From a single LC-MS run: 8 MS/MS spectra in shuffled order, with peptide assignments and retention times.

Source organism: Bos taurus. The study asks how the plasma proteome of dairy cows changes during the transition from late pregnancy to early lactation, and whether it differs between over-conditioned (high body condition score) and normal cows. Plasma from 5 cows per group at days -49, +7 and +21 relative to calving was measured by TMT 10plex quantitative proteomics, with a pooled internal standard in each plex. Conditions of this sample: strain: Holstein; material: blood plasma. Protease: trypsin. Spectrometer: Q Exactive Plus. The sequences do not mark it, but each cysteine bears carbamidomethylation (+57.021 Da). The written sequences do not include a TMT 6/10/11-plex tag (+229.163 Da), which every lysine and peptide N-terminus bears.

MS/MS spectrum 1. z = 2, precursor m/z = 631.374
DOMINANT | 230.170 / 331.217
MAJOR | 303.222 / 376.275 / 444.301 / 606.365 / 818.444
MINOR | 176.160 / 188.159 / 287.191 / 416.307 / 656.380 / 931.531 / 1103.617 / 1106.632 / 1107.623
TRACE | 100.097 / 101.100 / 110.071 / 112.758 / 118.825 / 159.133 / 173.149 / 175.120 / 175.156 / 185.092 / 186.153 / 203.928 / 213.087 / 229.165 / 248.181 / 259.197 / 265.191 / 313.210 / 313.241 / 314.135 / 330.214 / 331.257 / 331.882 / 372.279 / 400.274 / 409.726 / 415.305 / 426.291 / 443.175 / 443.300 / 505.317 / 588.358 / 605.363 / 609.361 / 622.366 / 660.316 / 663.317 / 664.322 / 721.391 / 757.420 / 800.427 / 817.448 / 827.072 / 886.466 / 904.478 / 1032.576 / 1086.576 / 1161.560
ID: TLPDTEK
Confidence: 0.99
Also possible: none
Labelled peaks: 185.09 int PD-CO, 213.09 int PD, 230.17 whole tag, 303.22 a1, 314.14 int PDT, 331.22 b1, 376.28 y1, 409.73 y5++, 416.31 a2, 426.29 b2-H2O, 443.18 int PDTE, 444.30 b2, 505.32 y2, 588.36 y3-H2O, 606.37 y3, 622.37 precursor-H2O++, 656.38 b4, 721.39 y4, 757.42 b5, 800.43 y5-H2O, 818.44 y5, 886.47 b6, 931.53 y6
RT (min): 52.8

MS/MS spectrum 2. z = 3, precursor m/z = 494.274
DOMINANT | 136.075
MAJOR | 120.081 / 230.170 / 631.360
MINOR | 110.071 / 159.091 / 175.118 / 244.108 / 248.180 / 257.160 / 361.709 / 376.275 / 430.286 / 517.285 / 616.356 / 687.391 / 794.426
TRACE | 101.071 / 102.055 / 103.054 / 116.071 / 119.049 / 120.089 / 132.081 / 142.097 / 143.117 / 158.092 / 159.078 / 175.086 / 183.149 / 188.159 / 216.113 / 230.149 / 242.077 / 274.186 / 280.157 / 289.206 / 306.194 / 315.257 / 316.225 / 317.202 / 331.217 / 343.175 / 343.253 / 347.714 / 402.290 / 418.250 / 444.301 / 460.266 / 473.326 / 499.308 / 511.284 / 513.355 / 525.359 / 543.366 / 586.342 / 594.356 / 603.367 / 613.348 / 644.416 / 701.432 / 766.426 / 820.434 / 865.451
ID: SLSNYAVGWVR
Confidence: 0.99
Also possible: none
Labelled peaks: 136.08 Y immonium, 158.09 y1-NH3, 159.09 W immonium, 175.12 y1, 216.11 int GW-CO, 230.17 whole tag, 244.11 int GW, 257.16 y2-NH3, 274.19 y2, 289.21 a1, 317.20 b1, 343.18 int VGW, 402.29 a2, 430.29 b2, 460.27 y3, 499.31 b3-H2O, 517.29 y4, 603.37 a4, 613.35 b4-H2O, 616.36 y5, 631.36 b4, 687.39 y6, 766.43 a5, 794.43 b5, 865.45 b6
RT (min): 78.3

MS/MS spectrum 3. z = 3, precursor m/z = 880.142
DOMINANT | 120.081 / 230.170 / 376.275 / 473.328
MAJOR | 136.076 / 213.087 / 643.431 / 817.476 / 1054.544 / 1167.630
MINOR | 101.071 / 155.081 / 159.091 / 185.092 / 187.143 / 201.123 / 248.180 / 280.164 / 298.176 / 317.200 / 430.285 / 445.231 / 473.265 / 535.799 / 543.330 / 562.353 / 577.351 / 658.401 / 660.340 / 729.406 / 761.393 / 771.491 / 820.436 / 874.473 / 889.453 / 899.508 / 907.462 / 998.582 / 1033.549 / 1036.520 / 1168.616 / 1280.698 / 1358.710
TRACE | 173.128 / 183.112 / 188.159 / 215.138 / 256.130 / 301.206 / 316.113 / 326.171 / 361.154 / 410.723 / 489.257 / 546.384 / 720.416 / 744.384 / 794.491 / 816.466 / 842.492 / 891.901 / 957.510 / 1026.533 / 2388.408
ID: SIFQDSFLIPDISEPGTWK
Confidence: 0.99
Also possible: none
Labelled peaks: 101.07 Q immonium, 120.08 F immonium, 155.08 int PG, 159.09 W immonium, 173.13 int IS-CO, 183.11 int IS-H2O, 185.09 int PD-CO, 201.12 int IS, 213.09 int PD, 230.17 whole tag, 256.13 int PGT, 317.20 b1, 326.17 int IPD, 376.28 y1, 430.29 b2, 562.35 y2, 577.35 b3, 720.42 y4, 817.48 y5, 820.44 b5, 874.47 precursor-NH3+++, 889.45 b6-H2O, 907.46 b6, 1033.55 y7, 1036.52 b7-H2O, 1054.54 b7, 1167.63 b8, 1280.70 b9, 1358.71 y10
RT (min): 110.5

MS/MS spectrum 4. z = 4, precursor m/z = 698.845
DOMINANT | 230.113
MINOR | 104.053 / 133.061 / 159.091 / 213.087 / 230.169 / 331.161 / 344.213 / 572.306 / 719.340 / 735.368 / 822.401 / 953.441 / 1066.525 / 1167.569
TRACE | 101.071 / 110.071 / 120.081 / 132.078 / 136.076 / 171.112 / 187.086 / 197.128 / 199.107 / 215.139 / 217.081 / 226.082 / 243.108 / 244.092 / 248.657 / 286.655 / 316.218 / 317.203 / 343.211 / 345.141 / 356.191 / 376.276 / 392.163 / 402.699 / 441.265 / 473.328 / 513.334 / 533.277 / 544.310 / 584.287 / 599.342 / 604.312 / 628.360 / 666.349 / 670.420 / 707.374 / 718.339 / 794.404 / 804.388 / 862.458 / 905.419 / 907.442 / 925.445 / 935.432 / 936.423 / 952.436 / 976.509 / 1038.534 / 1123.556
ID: SSEADWVTDQLNQINYADHK
Confidence: 0.90
Also possible: none
Labelled peaks: 101.07 Q immonium, 110.07 H immonium, 136.08 Y immonium, 159.09 W immonium, 230.17 whole tag, 248.66 y2-NH3++, 317.20 b1, 376.28 y1, 513.33 y2, 533.28 b3, 604.31 b4, 628.36 y3, 666.35 y9++, 719.34 b5, 862.46 y5, 905.42 b6, 976.51 y6
RT (min): 84.8

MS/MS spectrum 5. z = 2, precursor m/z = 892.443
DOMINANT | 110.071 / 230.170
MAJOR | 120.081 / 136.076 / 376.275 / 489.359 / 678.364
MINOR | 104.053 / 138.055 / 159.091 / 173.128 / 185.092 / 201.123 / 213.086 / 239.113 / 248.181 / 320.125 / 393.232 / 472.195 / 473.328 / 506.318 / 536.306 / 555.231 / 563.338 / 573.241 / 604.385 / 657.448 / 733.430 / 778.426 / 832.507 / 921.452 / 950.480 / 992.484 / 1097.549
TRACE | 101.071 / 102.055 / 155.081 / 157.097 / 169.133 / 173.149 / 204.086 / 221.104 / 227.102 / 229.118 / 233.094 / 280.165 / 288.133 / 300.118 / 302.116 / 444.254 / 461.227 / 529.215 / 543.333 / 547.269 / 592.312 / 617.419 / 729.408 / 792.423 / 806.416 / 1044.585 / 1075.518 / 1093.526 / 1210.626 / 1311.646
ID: YLGDQDATMSILDI
Confidence: 0.90
Also possible: none
Labelled peaks: 101.07 Q immonium, 104.05 M immonium, 136.08 Y immonium, 229.12 y2-H2O, 230.17 whole tag, 393.23 b1, 506.32 b2, 563.34 b3, 678.36 b4, 778.43 a5, 792.42 y7, 806.42 b5, 921.45 b6, 992.48 b7, 1075.52 b8-H2O, 1093.53 b8
RT (min): 104.5

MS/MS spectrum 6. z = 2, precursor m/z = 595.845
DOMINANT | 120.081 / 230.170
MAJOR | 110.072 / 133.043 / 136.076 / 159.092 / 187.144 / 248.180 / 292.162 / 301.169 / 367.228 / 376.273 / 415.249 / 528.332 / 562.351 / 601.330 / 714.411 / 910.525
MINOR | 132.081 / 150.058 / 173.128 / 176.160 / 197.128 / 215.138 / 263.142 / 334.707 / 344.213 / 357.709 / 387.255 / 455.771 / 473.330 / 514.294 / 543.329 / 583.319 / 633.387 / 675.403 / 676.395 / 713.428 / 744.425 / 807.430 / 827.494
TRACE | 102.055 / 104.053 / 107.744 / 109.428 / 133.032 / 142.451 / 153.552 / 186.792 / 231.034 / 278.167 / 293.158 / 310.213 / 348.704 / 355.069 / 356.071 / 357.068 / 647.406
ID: HFSLLTIM
Confidence: 0.99
Also possible: none
Labelled peaks: 104.05 M immonium, 110.07 H immonium, 120.08 F immonium, 150.06 y1, 230.17 whole tag, 263.14 y2, 348.70 b4-H2O++, 357.71 b4++, 367.23 b1, 455.77 b6-H2O++, 514.29 b2, 583.32 b3-H2O, 601.33 b3, 714.41 b4, 827.49 b5, 910.53 b6-H2O
RT (min): 93.1

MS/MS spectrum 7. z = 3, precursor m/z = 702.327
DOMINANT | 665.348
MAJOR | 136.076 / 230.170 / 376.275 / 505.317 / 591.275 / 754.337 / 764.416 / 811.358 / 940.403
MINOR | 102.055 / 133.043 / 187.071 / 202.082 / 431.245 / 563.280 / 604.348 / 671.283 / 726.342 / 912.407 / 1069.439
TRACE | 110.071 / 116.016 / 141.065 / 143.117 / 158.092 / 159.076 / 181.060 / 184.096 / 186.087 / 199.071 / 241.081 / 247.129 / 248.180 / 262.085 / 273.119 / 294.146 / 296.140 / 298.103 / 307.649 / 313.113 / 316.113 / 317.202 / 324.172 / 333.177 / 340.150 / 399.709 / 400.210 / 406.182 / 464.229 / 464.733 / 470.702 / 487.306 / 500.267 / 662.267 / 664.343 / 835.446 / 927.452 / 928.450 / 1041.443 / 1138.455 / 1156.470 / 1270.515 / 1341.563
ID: SNCYGEESNAVCEK
Confidence: 0.99
Also possible: none
Labelled peaks: 102.06 E immonium, 133.04 C(cam) immonium, 136.08 Y immonium, 158.09 int NA-CO, 159.08 int GE-CO, 186.09 int NA, 187.07 int GE, 202.08 int SN, 230.17 whole tag, 273.12 int SNA, 298.10 int GEE-H2O, 316.11 int GEE, 317.20 b1, 324.17 y3-H2O++, 333.18 y3++, 376.28 y1, 431.25 b2, 487.31 y2-H2O, 505.32 y2, 563.28 a3, 591.28 b3, 665.35 y3, 726.34 a4, 754.34 b4, 764.42 y4, 811.36 b5, 835.45 y5, 912.41 a6, 940.40 b6, 1041.44 a7, 1069.44 b7, 1138.46 b8-H2O, 1156.47 b8, 1270.52 b9, 1341.56 b10
RT (min): 51.4

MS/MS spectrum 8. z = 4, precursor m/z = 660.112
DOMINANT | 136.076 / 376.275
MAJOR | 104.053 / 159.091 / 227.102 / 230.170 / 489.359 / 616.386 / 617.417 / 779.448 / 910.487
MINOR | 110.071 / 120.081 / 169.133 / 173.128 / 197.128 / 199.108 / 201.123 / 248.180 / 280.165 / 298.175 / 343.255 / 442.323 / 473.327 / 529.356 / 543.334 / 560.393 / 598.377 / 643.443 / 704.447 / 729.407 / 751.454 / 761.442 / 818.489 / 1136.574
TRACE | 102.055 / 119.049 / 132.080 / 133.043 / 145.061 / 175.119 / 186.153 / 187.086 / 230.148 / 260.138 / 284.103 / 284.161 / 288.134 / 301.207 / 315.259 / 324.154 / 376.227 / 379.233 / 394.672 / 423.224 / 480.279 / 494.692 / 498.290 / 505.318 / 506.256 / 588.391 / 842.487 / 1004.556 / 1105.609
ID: LVSSYMPEPVTVTWNSGALK
Confidence: 0.99
Also possible: none
Labelled peaks: 102.06 E immonium, 104.05 M immonium, 136.08 Y immonium, 145.06 int SG, 159.09 W immonium, 169.13 int PV-CO, 173.13 int VT-CO, 197.13 int PV, 199.11 int PE-CO, 201.12 int VT, 227.10 int PE, 230.17 whole tag, 260.14 int TW-CO, 280.17 int PVT-H2O, 288.13 int TW, 298.18 int PVT, 315.26 a1, 324.15 int PEP, 343.26 b1, 376.28 y1, 423.22 int PEPV, 442.32 b2, 489.36 y2, 498.29 int PVTVT, 529.36 b3, 560.39 y3, 588.39 a4, 598.38 b4-H2O, 616.39 b4, 617.42 y4, 704.45 y5, 751.45 a5, 761.44 b5-H2O, 779.45 b5, 818.49 y6, 910.49 b6, 1004.56 y7, 1105.61 y8, 1136.57 b8
RT (min): 95.6